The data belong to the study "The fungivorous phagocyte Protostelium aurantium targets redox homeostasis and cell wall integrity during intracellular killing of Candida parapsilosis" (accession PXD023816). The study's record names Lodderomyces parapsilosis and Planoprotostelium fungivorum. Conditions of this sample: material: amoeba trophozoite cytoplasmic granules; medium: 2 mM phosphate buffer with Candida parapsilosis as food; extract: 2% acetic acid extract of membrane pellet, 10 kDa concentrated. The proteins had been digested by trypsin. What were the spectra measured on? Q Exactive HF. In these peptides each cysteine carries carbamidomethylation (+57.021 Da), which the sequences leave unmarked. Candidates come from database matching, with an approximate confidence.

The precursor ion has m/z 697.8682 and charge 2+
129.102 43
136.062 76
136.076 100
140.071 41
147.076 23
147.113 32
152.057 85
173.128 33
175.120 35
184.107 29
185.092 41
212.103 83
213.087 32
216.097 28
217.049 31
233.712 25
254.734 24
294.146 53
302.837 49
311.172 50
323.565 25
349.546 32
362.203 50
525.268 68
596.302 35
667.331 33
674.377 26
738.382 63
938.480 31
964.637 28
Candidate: QTVQSLAAAYNTK - 0.99
Chemical formula: C60H99N17O21
Theoretical neutral mass: 1393.7201 Da
Matched intensity: 50%
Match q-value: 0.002
Organism: Planoprotostelium fungivorum
Residues whose order the peaks leave open: Q1-Q4, S5-L6, N11-T12
Marked peaks: 129.102 is y1-H2O+, 136.076 is imm(Y), 147.113 is y1+, 212.103 is b2-H2O+, 213.087 is b2-NH3+, 216.097 is int QS, 311.172 is b3-H2O+, 362.203 is y3+, 525.268 is y4+, 596.302 is y5+, 667.331 is y6+, 738.382 is y7+, 938.480 is y9+